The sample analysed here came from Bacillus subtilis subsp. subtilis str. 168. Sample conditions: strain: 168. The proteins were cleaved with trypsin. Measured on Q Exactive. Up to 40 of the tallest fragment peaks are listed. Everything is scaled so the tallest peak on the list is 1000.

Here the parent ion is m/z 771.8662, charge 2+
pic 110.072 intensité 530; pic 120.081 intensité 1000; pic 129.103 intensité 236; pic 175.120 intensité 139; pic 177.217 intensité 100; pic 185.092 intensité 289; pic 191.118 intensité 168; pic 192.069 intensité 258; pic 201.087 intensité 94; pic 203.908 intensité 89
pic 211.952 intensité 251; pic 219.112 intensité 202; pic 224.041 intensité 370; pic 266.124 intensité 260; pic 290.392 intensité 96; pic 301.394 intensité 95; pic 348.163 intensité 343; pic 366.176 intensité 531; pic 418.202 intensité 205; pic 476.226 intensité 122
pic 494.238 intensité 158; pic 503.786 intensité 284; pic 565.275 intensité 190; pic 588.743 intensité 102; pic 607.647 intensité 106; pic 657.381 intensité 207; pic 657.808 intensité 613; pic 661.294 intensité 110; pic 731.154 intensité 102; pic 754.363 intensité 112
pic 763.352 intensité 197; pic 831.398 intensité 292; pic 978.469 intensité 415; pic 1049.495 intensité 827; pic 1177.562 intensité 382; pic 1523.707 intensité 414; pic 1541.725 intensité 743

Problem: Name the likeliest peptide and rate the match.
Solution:
* EVHQAFGLQDNER (near certain, 99%)

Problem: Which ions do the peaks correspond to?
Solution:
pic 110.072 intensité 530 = imm. H; pic 120.081 intensité 1000 = imm. F; pic 129.103 intensité 236 = unknown; pic 175.120 intensité 139 = y1; pic 177.217 intensité 100 = unknown; pic 185.092 intensité 289 = unknown; pic 191.118 intensité 168 = internal AF-CO; pic 192.069 intensité 258 = unknown; pic 201.087 intensité 94 = unknown; pic 203.908 intensité 89 = unknown
pic 211.952 intensité 251 = unknown; pic 219.112 intensité 202 = internal AF; pic 224.041 intensité 370 = unknown; pic 266.124 intensité 260 = internal HQ; pic 290.392 intensité 96 = unknown; pic 301.394 intensité 95 = unknown; pic 348.163 intensité 343 = b3-H2O; pic 366.176 intensité 531 = b3; pic 418.202 intensité 205 = y3; pic 476.226 intensité 122 = b4-H2O
pic 494.238 intensité 158 = b4; pic 503.786 intensité 284 = unknown; pic 565.275 intensité 190 = b5; pic 588.743 intensité 102 = unknown; pic 607.647 intensité 106 = unknown; pic 657.381 intensité 207 = unknown; pic 657.808 intensité 613 = y11++; pic 661.294 intensité 110 = y5; pic 731.154 intensité 102 = unknown; pic 754.363 intensité 112 = unknown
pic 763.352 intensité 197 = parent-NH3++; pic 831.398 intensité 292 = y7; pic 978.469 intensité 415 = y8; pic 1049.495 intensité 827 = y9; pic 1177.562 intensité 382 = y10; pic 1523.707 intensité 414 = unknown; pic 1541.725 intensité 743 = unknown

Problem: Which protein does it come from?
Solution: Putative NAD(P)H nitroreductase YfhC (yfhC, O31571), residues 153 to 165.

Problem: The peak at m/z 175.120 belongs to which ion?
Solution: The peak at m/z 175.120 comes from y1, that is, the last residue (R), charge 1+.